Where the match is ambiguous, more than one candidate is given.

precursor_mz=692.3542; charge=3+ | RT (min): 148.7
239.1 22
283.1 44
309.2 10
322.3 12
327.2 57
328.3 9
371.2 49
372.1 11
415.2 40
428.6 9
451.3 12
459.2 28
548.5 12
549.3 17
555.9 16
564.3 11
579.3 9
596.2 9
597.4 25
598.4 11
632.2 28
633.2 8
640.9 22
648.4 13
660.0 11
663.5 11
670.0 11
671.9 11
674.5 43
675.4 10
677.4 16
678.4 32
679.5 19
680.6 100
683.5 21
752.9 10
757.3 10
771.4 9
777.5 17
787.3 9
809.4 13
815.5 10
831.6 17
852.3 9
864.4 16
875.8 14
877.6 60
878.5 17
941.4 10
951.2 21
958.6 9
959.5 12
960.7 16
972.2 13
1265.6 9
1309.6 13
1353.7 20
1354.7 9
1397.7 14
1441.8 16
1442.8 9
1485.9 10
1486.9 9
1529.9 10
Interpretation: [+304.2071]-QWQDFTTSVENLFR - 90%
Elemental formula: C88[13C]7H140N22[15N]2O28
Calculated monoisotopic mass: 2074.0444 Da
Error: -1.8 ppm
Explained intensity: 22%
Cleavages seen: 6 of 13
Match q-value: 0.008
Protein's organism: Homo sapiens
Precursor neutral mass: 2074.041 Da
Residues whose order the peaks leave open: Q1-T7, N11-L12
Annotated peaks:
877.6	b12++
678.4	y5
597.4	b7-H2O++
640.9	b8-H2O++
951.2	b13++
679.5	y5 M+1
549.3	y4
777.5	y6
864.4	y7
1397.7	b9
322.3	y2

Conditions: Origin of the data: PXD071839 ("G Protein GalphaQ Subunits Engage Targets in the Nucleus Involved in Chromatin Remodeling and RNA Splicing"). The material is from Homo sapiens. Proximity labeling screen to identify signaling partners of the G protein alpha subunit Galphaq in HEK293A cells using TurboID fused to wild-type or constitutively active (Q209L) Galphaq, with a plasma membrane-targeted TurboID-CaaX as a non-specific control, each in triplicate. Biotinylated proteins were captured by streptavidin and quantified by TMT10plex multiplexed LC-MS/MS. Recorded for this sample: strain: HEK293A; material: cells; extract: streptavidin pulldown of biotinylated proteins; multiplexed conditions: Galphaq(Q209L)-TurboID, Galphaq(wild type)-TurboID, TurboID-CaaX control. The protein sample was treated with trypsin for digestion. Spectra were recorded on Orbitrap Fusion using CID fragmentation. Fragment m/z values are accurate only to about 0.5.